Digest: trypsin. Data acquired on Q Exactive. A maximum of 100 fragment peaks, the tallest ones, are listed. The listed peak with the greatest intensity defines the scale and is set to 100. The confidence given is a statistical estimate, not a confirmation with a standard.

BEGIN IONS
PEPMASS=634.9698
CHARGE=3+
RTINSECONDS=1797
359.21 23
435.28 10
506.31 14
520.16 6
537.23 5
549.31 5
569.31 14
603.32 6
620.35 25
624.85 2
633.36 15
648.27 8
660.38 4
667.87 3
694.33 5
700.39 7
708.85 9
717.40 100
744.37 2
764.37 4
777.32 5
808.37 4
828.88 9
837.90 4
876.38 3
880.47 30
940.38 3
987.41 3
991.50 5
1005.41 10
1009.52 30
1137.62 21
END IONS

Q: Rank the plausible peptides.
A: EVEEC[+47.9847]KKEYPNAFIR [strong]

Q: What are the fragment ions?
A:
y3	435.28
y4	506.31
y5	620.35
y6	717.40
y6 2+	359.21
y7	880.47
y8	1009.52
y9	1137.62
y9 2+	569.31
y10 2+	633.36
y11 2+	708.85
y13 2+	837.90
b13 2+	808.37
y5-NH3	603.32
y6-NH3	700.39
y8-H2O	991.50
y10-NH3 2+	624.85
y12-H2O 2+	764.37
y13-H2O 2+	828.88
b7-H2O	876.38
b8-H2O	1005.41
int KKEY	549.31

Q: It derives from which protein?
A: Ribulose bisphosphate carboxylase small subunit 1A, chloroplastic (RBCS-1A, P10795), residues 141 to 155.

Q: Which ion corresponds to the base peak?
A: Peak m/z 717.40 -> y6: the last 6 residues (PNAFIR), charge 1+.

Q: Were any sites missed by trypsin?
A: The chain stayed uncut after K6 and K7, which makes 2.